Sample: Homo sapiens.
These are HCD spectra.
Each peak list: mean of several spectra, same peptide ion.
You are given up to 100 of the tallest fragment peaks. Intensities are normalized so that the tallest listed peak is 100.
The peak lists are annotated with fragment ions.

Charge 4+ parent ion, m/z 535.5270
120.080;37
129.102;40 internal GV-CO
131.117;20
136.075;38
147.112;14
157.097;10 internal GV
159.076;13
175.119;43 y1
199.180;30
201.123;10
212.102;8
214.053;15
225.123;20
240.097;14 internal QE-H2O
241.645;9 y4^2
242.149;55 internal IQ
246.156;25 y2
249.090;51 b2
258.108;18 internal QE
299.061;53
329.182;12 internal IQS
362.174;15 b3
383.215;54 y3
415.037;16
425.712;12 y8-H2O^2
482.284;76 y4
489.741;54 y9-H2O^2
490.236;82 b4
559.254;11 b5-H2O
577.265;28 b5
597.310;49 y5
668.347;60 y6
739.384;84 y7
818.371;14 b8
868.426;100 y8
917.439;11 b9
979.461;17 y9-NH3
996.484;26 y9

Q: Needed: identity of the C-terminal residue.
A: Arginine (R)

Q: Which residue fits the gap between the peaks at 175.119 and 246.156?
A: It works out to 71.037, which fits alanine (A) (residue mass 71.037).

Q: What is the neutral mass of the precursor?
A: By the relation M = (m/z − 1.00728) × 4, M is 2138.079 Da.

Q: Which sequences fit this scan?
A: TM(ox)IQSPSGVILQEAADVHAR
Confidence: 99%